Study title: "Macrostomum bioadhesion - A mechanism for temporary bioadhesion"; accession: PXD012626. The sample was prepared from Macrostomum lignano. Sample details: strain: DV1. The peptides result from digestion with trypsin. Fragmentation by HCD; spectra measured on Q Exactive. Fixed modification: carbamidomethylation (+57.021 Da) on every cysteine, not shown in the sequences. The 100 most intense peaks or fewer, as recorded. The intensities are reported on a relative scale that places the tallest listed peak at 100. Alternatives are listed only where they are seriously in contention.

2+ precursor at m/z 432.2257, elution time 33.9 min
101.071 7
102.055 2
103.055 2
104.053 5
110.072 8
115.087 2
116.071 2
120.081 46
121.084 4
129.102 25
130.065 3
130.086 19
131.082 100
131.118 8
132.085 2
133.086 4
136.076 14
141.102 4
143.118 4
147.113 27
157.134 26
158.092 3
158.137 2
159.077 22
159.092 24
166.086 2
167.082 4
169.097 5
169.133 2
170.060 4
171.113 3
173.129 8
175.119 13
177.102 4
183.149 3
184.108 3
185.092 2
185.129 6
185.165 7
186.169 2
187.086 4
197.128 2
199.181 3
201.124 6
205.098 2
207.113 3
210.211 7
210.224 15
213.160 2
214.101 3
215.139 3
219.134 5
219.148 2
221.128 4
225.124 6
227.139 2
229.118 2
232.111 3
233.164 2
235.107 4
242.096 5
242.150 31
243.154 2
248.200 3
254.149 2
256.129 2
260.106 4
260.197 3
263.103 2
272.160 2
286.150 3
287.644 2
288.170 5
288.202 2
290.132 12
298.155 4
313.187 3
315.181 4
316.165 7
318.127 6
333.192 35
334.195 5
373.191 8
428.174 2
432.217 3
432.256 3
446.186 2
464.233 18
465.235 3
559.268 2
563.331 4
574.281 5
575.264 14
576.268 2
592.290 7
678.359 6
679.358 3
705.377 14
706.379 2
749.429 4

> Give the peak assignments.
147.11 y1 +K
333.19 y2 +W
464.23 y3 +M
592.29 y4 +Q
705.38 y5 +L
159.08 b2 +SA
272.16 b3 +L
129.10 y1-18
130.09 y1-17
315.18 y2-18
316.17 y2-17
574.28 y4-18
575.26 y4-17
254.15 b3-18
131.08 a2
157.13 int. AL-28
185.13 int. AL
232.11 int. QM-28
242.15 int. LQ
260.11 int. QM
290.13 int. MW-28
313.19 int. ALQ
318.13 int. MW
373.19 int. LQM
446.19 int. QMW
559.27 int. LQMW
101.07 Imm-Q
104.05 Imm-M
159.09 Imm-W
132.09 a2 M+1
158.14 int. AL-28 M+1
243.15 int. LQ M+1
334.20 y2 M+1
465.24 y3 M+1
576.27 y4-17 M+1
706.38 y5 M+1

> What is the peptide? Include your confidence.
SALQMWK
Confidence in the match: almost certain

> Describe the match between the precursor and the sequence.
Expected m/z 432.2258; deviation -0.3 ppm.

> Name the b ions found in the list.
b2 and b3.

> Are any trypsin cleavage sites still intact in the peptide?
None were missed.

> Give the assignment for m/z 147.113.
The annotation at m/z 147.113 is y1, which stands for the last residue (K), charge 1+.